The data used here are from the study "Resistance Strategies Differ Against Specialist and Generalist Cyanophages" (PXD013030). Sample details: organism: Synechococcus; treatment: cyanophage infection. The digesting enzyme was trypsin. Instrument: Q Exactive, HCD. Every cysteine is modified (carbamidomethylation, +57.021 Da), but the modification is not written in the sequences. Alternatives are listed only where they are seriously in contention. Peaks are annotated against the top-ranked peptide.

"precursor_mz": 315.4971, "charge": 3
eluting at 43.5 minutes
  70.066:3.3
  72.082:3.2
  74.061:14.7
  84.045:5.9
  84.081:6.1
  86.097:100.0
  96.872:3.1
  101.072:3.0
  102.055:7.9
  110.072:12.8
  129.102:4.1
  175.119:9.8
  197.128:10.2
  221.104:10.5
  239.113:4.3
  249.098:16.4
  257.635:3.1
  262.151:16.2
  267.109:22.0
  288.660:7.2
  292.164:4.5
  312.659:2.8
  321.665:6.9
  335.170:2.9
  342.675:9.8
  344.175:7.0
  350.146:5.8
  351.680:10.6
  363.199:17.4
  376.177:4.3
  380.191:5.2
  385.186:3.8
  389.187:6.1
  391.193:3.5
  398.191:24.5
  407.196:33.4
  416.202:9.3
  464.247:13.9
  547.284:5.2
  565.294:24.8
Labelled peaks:
74.061	T immonium
84.045	E-18 immonium
86.097	L/I immonium
102.055	E immonium
110.072	H immonium
175.119	y1
221.104	HT-18 internal
239.113	HT internal
249.098	EH-18 internal
262.151	y2
267.109	EH internal
342.675	y6-18^2
351.680	y6^2
363.199	y3
380.191	b3
407.196	y7-18^2
416.202	y7^2
464.247	y4
547.284	y5-18
565.294	y5
Hits:
- LEHTTTSR [near certain]
Mods: none
Formula: C38H65N13O15
Peptide ends: one end was not made by the enzyme
Order taken from the database: none